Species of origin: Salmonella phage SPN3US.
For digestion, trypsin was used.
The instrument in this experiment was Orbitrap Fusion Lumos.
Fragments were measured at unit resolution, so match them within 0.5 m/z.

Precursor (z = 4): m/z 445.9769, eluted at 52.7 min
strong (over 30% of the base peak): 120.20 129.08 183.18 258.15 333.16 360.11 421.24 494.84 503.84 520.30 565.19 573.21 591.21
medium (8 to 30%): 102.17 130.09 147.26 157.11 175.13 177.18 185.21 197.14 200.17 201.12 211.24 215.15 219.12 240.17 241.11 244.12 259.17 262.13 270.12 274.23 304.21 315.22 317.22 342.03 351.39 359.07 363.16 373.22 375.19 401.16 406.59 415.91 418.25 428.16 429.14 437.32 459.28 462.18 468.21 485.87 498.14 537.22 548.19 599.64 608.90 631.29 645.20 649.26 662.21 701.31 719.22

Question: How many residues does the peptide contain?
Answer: 16 residues in total.

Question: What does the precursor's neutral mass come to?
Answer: Computed: 1779.878 Da. Method: (m/z − 1.00728) × 4.

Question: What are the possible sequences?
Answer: VGFFNPIASEKEEGTR 0.99

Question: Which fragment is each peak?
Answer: 175.13 y1, 333.16 y3, 462.18 y4, 591.21 y5, 360.11 y6 2+, 468.21 y8 2+, 503.84 y9 2+, 608.90 y11 2+, 304.21 b3, 565.19 b5, 662.21 b6, 258.15 y2-H2O, 701.31 y6-H2O, 548.19 b5-NH3, 129.08 a2, 157.11 b2 or y1-H2O, 120.20 Imm-F

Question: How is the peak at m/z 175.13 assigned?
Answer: Ion y1 is the peak at m/z 175.13: the last residue (R), charge 1+.

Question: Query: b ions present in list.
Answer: b3, b5 and b6.

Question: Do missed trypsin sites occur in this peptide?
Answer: n = 1; after K11.

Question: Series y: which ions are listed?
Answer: y1, y3, y4, y5, y6, y8, y9 and y11.